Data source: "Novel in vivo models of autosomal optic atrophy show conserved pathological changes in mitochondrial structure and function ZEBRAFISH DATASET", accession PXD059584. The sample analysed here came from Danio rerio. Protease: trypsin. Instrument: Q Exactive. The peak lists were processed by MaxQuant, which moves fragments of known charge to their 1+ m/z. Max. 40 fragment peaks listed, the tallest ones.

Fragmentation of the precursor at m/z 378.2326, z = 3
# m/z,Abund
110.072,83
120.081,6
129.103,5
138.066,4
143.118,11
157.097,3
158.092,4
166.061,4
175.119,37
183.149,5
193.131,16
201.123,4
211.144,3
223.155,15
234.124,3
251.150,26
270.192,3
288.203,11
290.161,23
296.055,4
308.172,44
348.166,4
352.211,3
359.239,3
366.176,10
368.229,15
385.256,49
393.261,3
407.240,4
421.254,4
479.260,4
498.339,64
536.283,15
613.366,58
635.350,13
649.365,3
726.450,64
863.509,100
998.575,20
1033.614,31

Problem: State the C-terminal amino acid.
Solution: Arginine, R.

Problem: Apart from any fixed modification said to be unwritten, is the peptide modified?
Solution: Nope.

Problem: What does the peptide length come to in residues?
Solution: It has 10 residues.

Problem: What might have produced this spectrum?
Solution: VGLHLDLPLR
ID confidence: 99%

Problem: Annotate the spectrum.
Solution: 110.072 is imm. H | 129.103 is a2 | 157.097 is b2 | 158.092 is y1-NH3 | 175.119 is y1 | 183.149 is int. LP-CO | 193.131 is y3++ | 211.144 is int. LP | 223.155 is int. LH-CO | 251.150 is int. LH | 270.192 is y2-H2O | 288.203 is y2 | 308.172 is int. GLH | 366.176 is int. HLD | 368.229 is y3-NH3 | 385.256 is y3 | 407.240 is b4 | 421.254 is int. GLHL | 479.260 is int. LHLD | 498.339 is y4 | 613.366 is y5 | 635.350 is b6 | 726.450 is y6 | 863.509 is y7 | 1033.614 is y9

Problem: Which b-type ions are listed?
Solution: b2, b4 and b6.

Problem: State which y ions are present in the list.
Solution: y1, y2, y3, y4, y5, y6, y7 and y9.

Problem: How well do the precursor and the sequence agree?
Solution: The deviation from the calculated m/z of 378.2328 is -0.4 ppm.